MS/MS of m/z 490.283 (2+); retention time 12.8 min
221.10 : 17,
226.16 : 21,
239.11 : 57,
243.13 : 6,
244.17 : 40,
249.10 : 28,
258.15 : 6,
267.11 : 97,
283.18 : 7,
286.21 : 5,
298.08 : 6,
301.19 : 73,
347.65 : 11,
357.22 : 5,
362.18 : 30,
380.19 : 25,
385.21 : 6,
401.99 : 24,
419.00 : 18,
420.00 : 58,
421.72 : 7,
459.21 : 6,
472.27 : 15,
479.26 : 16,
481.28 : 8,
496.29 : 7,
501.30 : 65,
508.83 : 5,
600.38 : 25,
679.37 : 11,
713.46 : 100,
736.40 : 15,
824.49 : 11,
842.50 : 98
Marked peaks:
244.17	y_2 +PK
301.19	y_3 +G
501.30	y_4 +K[Lactyl]
600.38	y_5 +V
713.46	y_6 +L
842.50	y_7 +E
267.11	b_2 +HE
380.19	b_3 +L
479.26	b_4 +V
679.37	b_5 +K[Lactyl]
736.40	b_6 +G
226.16	y_2-H2O
283.18	y_3-H2O
824.49	y_7-H2O
249.10	b_2-H2O
362.18	b_3-H2O
239.11	a_2
481.28	precursor-H2O^2
258.15	int(K[Lactyl]G)
Shortlist:
- HELVK[Lactyl]GPK (strong)
Modified residues: lactylation on K5; Molecular formula: C44H74N12O13; Calculated mass: 978.5498 Da; Bond coverage: 6 of 7; Organism: Homo sapiens; Precursor neutral mass: 978.551 Da; Residues the ladder does not order: P7-K8

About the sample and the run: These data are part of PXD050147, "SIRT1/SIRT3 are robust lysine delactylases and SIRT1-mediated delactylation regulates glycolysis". The sample originates from Homo sapiens. Sample conditions: strain: HepG2; material: cells; health: hepatoblastoma; genotype: SIRT1 knockout; extract: lysine lactylation peptide enrichment (pan anti-Kla). For digestion, trypsin was used. Tandem mass spectra were obtained on Q Exactive HF by means of HCD fragmentation.